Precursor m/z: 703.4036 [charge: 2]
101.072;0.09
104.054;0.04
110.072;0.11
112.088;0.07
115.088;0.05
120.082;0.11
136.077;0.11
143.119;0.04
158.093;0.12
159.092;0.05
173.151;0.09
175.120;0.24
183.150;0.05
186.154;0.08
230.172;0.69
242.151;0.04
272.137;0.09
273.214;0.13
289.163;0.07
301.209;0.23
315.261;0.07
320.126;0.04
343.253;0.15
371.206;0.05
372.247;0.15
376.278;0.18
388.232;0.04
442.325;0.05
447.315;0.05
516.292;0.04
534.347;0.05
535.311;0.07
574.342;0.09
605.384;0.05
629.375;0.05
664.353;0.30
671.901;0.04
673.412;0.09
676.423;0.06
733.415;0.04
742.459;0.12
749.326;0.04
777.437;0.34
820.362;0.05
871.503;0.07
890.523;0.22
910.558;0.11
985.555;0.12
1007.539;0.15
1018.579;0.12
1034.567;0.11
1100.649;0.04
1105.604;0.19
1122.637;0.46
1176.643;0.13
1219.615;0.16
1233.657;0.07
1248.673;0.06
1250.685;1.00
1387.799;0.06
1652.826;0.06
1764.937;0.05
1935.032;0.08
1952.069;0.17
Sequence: [TMT6plex]-AAYELLQVGGR (99%)
Precursor error: -0.1 ppm
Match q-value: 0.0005
Species: Cupriavidus necator
Measured neutral mass: 1404.793 Da
Order not shown by the fragments: none
What each peak is: 175.120 is y1+, 289.163 is y3+, 388.232 is y4+, 516.292 is y5+, 629.375 is y6+, 742.459 is y7+, 871.503 is y8+, 1034.567 is y9+, 1105.604 is y10+, 301.209 is b1+, 372.247 is b2+, 535.311 is b3+, 664.353 is b4+, 777.437 is b5+, 890.523 is b6+, 1018.579 is b7+, 158.093 is y1-NH3+, 272.137 is y3-NH3+, 371.206 is y4-NH3+, 273.214 is a1+, 101.072 is imm. Q, 112.088 is imm. R-NH3, 136.077 is imm. Y, 230.172 is whole tag

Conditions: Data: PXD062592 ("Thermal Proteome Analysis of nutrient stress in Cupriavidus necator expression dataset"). Sampled organism(s): Cupriavidus necator H16. Sample details: strain: H16; material: cells. Protease for the digest: trypsin. MS instrument: Q Exactive. Charge deconvolution was applied to those fragments whose charge was readable.